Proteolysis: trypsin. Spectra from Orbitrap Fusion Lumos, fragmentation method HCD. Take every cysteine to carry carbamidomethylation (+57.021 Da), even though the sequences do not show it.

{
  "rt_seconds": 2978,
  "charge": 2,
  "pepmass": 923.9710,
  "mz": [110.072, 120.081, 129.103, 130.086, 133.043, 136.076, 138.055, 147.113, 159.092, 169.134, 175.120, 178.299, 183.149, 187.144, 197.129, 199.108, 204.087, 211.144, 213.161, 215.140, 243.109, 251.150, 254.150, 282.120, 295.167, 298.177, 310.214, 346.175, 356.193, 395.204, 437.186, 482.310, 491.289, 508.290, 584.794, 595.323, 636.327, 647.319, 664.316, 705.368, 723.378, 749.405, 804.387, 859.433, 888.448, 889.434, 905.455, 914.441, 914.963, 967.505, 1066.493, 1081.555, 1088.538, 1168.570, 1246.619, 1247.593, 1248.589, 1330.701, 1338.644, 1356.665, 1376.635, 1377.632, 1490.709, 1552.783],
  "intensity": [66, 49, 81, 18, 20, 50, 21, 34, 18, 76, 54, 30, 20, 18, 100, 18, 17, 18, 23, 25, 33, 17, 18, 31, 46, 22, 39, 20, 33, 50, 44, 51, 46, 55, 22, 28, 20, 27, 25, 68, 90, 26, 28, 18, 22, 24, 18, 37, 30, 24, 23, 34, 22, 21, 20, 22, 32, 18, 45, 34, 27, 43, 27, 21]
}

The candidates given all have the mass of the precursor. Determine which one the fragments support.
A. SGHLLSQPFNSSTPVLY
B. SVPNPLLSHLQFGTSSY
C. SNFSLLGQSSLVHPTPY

A; SGHLLSQPFNSSTPVLY. How many b and y ions match? 13 for A, 0 for B and 0 for C.

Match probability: 99%
Explained peaks: y2 at 295.17, y4 at 491.29, b3 at 282.12, b4 at 395.20, b5 at 508.29, b6 at 595.32, b7 at 723.38, b9 at 967.51, b10 at 1081.56, b11 at 1168.57, b11²⁺ at 584.79, b13 at 1356.67, b15 at 1552.78, b7-H2O at 705.37, b13-H2O at 1338.64, p-H2O²⁺ at 914.96, internal-TPV at 298.18, internal-PVL at 310.21, imm. H at 110.07, imm. F at 120.08, imm. Y at 136.08